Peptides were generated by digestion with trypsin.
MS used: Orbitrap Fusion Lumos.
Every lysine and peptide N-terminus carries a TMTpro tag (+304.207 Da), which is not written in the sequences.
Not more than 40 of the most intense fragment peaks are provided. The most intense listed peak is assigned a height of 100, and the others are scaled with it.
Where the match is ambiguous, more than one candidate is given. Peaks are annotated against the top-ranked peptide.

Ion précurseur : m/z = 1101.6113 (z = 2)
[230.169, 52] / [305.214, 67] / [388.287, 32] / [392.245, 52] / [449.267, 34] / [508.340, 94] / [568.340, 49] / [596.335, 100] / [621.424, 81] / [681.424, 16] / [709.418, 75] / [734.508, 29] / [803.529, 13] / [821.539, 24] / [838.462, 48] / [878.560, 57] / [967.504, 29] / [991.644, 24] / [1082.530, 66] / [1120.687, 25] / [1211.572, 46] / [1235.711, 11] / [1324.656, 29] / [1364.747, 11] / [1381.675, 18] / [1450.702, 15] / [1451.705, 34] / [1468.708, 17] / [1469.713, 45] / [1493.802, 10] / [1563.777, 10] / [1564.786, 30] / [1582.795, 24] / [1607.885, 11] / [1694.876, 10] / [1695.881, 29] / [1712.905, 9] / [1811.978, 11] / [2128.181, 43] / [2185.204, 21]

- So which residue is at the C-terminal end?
  G, glycine.

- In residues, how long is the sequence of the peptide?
  15 residues in total.

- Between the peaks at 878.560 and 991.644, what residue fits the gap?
  The separation is 113.084, consistent with leucine or isoleucine (L/I) at residue mass 113.084.

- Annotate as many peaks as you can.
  [(508.340, "y2 +KG"), (621.424, "y3 +L"), (734.508, "y4 +I"), (821.539, "y5 +S"), (878.560, "y6 +G"), (991.644, "y7 +L"), (1120.687, "y8 +E"), (1235.711, "y9 +D"), (1364.747, "y10 +E"), (1493.802, "y11 +E"), (392.245, "b1 +S"), (449.267, "b2 +G"), (596.335, "b3 +F"), (709.418, "b4 +I"), (838.462, "b5 +E"), (967.504, "b6 +E"), (1082.530, "b7 +D"), (1211.572, "b8 +E"), (1324.656, "b9 +L"), (1381.675, "b10 +G"), (1468.708, "b11 +S"), (1694.876, "b13 +IL"), (803.529, "y5-H2O"), (1450.702, "b11-H2O"), (1563.777, "b12-H2O"), (568.340, "a3"), (681.424, "a4"), (305.214, "tag ion")]

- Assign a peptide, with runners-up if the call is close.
  #1 SGFIEEDELGSILKG (99%)

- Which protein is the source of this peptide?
  Parvalbumin alpha (Pvalb, P32848), residues 56 to 70.